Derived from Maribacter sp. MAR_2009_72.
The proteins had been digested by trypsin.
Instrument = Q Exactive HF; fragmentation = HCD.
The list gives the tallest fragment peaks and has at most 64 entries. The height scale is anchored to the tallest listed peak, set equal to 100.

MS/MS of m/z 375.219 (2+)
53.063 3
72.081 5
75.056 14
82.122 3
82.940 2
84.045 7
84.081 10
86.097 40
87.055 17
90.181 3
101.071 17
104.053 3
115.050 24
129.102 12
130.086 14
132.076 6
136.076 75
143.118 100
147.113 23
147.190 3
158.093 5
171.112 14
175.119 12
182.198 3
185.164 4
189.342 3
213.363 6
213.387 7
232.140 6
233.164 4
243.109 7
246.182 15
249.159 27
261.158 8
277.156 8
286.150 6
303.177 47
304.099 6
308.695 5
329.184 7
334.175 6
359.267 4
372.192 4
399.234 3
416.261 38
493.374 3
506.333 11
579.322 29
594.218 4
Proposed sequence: GIYIAGR
Probability: 0.99
Not ruled out: -
Mods: none | Monoisotopic mass: 748.4232 Da | Share of listed intensity explained: 61% | Residues whose order the peaks leave open: G1-I2
Identified fragments: y(1) +R at 175.119; y(2) +G at 232.140; y(3) +A at 303.177; y(4) +I at 416.261; y(5) +Y at 579.322; b(2) +GI at 171.112; b(3) +Y at 334.175; y(1)-NH3 at 158.093; y(3)-NH3 at 286.150; y(4)-NH3 at 399.234; a(2) at 143.118; internal-IY-CO at 249.159; internal-IY at 277.156; immonium L/I at 86.097; immonium Y at 136.076